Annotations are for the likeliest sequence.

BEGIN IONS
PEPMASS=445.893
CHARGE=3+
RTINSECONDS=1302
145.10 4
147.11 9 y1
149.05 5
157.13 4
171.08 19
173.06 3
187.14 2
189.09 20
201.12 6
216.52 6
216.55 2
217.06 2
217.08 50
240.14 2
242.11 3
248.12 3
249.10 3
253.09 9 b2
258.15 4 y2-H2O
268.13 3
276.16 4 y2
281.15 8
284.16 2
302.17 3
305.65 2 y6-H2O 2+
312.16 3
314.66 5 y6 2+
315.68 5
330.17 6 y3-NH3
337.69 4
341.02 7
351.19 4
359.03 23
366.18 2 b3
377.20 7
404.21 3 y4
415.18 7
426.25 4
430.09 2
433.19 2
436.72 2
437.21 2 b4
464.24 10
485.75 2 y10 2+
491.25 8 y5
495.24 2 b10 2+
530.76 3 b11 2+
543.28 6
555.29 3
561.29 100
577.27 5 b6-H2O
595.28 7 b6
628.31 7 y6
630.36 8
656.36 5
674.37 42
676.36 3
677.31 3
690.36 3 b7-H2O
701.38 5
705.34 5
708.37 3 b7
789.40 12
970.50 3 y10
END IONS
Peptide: HDIAGTIHSGAEK (99%)
Modified residues: none
Chemical formula: C56H90N18O20
Matched intensity: 18%
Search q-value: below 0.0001
Source protein: protein-tyrosine-phosphatase (PTPN12, A0A3Q1M0B4)
Position in protein: 655-667
Neutral mass: 1334.657 Da
Looks chimeric with: TDLPSTEK [z=2] - 217.08 is b2 | 377.20 is y3 | 464.24 is y4 | 561.29 is y5 | 674.37 is y6 | 789.40 is y7

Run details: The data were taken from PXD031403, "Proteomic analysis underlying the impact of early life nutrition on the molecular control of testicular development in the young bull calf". Organism(s): Bos taurus. Conditions of this sample: material: testes parenchyma. enzyme=trypsin. MS2 spectra: HCD, acquired on Q Exactive.